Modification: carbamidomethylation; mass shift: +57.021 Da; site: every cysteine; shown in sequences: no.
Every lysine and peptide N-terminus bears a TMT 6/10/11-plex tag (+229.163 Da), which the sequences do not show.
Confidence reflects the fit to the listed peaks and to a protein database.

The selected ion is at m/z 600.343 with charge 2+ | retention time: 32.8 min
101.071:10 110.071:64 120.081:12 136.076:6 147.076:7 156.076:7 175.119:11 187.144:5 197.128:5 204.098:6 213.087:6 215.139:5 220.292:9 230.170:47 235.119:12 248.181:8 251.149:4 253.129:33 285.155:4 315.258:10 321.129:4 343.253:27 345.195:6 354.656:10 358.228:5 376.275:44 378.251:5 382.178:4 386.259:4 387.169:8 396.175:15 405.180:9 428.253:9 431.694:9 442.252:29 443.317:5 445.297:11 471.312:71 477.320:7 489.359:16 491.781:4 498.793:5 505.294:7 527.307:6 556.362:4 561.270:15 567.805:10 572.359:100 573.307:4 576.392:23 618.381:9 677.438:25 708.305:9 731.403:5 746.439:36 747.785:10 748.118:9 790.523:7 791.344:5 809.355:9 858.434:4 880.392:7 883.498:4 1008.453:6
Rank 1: QFLQHLGQ 99%
Theoretical neutral mass: 1198.6661 Da
Observed mass: 1198.671 Da
Residues whose order the peaks leave open: none
Ion assignments: 101.071 imm(Q), 110.071 imm(H), 120.081 imm(F), 147.076 y_1, 204.098 y_2, 230.170 tag ion, 358.228 b_1, 442.252 b_5++, 498.793 b_6++, 505.294 b_2, 527.307 b_7++, 618.381 b_3, 746.439 b_4, 883.498 b_5
Looks chimeric with: DTDM(ox)TAQLTSIK (3+, m/z 599.99): 376.275 y_1, 489.359 y_2, 561.270 b_3, 576.392 y_3, 677.438 y_4, 708.305 b_4, 790.523 y_5, 809.355 b_5, 880.392 b_6, 1008.453 b_7

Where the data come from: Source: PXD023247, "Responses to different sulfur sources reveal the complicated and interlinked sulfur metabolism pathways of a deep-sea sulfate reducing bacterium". This one is from Oceanidesulfovibrio marinus. Sample conditions: run type: fraction series; strain: CS1; material: cells. The proteins had been digested by trypsin. Instrument = Q Exactive Plus; fragmentation = HCD.